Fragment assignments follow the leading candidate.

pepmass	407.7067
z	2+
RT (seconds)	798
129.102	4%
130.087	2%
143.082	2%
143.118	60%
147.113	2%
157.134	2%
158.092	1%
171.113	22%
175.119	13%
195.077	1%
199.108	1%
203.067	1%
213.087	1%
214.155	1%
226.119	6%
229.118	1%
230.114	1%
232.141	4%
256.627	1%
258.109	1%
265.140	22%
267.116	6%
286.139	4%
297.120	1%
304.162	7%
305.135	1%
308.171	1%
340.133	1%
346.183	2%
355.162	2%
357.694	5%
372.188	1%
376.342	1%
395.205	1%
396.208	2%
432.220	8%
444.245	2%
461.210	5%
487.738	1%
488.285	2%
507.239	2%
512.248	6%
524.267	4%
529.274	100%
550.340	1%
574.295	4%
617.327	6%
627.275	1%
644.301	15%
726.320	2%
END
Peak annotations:
y1 +R 175.119
y2 +E 304.162
y3 +Q 432.220
y4 +P 529.274
y4²⁺ 265.140
y5 +D 644.301
b2 +GL 171.113
b3 +D 286.139
y1-NH3 158.092
y4-NH3 512.248
y4-NH3²⁺ 256.627
y5-NH3 627.275
a2 143.118
internal DP 213.087
internal PQ 226.119
internal LD 229.118
internal QE-CO 230.114
internal QE 258.109
internal PQE 355.162
Likeliest peptide: GLDPQER
Certainty: very strong
Modifications: none; Calculated mass: 813.3981 Da; Precursor error: +0.9 ppm; Cleavages seen: 5 of 6; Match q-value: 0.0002; Observed mass: 813.399 Da; Stretches of unproven order: G1-L2

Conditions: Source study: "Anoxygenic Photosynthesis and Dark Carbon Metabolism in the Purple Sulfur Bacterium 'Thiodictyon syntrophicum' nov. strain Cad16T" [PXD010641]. Sample source (organism): Candidatus Thiodictyon syntrophicum str. Cad16. Sample details: strain: Cad16T; genome: GCA_002813775.1; material: cells from in situ dialysis bag culture; medium: autotrophic Pfennig's medium II; setting: Lake Cadagno chemocline, in situ. Digested with trypsin. Instrument used: Q Exactive. Fragmentation used: HCD.